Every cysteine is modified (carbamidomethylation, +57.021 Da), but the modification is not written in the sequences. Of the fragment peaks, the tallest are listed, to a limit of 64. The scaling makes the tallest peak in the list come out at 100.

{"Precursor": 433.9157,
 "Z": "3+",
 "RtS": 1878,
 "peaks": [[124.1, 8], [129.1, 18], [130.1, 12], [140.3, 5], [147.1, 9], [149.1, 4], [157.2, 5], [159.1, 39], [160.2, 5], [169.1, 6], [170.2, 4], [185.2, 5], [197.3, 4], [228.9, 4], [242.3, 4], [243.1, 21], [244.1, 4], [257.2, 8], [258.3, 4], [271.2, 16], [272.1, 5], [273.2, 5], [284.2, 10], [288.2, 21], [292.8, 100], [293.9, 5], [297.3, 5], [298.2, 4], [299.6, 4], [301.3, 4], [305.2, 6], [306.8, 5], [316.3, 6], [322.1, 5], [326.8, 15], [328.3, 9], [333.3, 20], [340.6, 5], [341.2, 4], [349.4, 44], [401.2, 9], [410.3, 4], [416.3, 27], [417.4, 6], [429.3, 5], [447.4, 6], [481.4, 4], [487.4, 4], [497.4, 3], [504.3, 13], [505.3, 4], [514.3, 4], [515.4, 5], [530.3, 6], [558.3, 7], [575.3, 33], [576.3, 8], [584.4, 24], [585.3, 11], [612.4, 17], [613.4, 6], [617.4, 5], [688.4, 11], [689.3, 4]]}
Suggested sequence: MRKPVIAGNWK
Estimated probability: 99%
Also possible: n/a
Modified residues: none; Formula: C59H98N18O13S; Monoisotopic mass: 1298.7281 Da; Precursor error: -2.2 ppm; Matched intensity: 39%; Backbone bonds with an ion: 7 of 10; Order not shown by the fragments: M1-K3, G8-N9
Peaks accounted for: 159.1 [imm(W)], 575.3 [y5], 416.3 [b3], 288.2 [b2 or y5^2], 333.3 [y2], 129.1 [y1-H2O], 612.4 [b5], 271.2 [b2-NH3], 504.3 [y4], 688.4 [y6], 147.1 [y1], 576.3 [y5 13C], 257.2 [b4^2], 417.4 [b3 13C], 613.4 [b5 13C], 306.8 [b5^2], 429.3 [y3-H2O], 689.3 [y6 13C], 505.3 [y4 13C]

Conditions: The sample material stems from Synechococcus sp. Experimental condition: strain: WH7803; genotype: wild type; medium: ASW medium. The peptides come from proteins digested with trypsin. Measured on Orbitrap Fusion (HCD). Low-resolution MS/MS; allow 0.5 m/z on fragment masses.